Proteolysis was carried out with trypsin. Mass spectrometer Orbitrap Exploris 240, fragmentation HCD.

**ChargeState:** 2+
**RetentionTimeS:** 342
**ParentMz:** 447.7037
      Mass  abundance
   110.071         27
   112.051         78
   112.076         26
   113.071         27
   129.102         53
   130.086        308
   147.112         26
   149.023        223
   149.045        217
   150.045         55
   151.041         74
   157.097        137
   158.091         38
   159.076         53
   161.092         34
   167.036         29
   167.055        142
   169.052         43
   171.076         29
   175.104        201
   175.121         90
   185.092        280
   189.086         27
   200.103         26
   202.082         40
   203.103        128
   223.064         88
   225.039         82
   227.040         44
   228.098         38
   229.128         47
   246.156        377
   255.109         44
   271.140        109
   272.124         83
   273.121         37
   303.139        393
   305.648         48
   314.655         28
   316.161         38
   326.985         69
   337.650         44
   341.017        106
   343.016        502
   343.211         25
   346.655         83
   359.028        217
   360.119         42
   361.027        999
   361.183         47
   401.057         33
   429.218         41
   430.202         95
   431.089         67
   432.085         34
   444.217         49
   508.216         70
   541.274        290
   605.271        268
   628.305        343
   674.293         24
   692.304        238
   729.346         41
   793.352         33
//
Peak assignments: y1 +R = 175.121; y2 +A = 246.156; y3 +D = 361.183; y4 +M[Oxidation] = 508.216; y5 +P = 605.271; y5++ = 303.139; y6 +S = 692.304; y6++ = 346.655; y7 +T = 793.352; b2 +TT = 203.103; y1-NH3 = 158.091; y2-NH3 = 229.128; y4-CH4SO = 444.217; y5-CH4SO = 541.274; y5-CH4SO++ = 271.140; y6-CH4SO = 628.305; y6-H2O = 674.293; y6-CH4SO++ = 314.655; y6-H2O++ = 337.650; b2-H2O = 185.092; b3-H2O = 272.124
Peptide: TTSPM[Oxidation]DAR
Confidence: 99%
Competing matches: -
PTMs: oxidation on M5; Elemental formula: C34H59N11O15S; Monoisotopic mass: 893.3913 Da; Bond coverage: 7 of 7; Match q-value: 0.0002; Neutral mass: 893.393 Da; Order taken from the database: none